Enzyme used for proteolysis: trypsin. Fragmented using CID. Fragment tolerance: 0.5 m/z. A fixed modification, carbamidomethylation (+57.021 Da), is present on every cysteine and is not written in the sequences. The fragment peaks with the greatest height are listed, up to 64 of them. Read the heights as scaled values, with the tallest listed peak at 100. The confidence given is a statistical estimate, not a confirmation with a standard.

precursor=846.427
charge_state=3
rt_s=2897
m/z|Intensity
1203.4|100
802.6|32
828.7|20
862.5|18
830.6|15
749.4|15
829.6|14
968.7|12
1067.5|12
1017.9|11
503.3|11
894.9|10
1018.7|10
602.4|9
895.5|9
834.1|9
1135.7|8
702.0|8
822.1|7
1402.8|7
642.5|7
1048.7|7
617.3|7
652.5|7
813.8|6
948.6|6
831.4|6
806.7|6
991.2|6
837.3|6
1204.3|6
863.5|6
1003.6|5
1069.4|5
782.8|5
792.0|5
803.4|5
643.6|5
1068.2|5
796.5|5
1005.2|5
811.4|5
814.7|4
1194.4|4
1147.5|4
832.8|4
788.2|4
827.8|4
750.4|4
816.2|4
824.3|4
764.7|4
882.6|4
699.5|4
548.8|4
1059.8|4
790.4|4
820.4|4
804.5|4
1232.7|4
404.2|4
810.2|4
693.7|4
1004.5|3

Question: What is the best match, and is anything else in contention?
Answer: GTIQELGQNQYAVSGEIFVVDRN (99%)

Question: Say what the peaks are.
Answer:
mz,ion
404.2,y3
503.3,y4
602.4,y5
642.5,b6
652.5,b12^2+
699.5,b7
702.0,b13^2+
749.4,y6
750.4,y6 isotope
862.5,y7
863.5,y7 isotope
894.9,b17^2+
948.6,y17^2+
968.7,b18^2+
1005.2,y18^2+
1017.9,b19^2+
1048.7,y9
1067.5,b20^2+
1135.7,y10
1203.4,b22^2+
1232.7,b11
1402.8,b13

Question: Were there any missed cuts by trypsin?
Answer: Number missed: 1, directly after R22.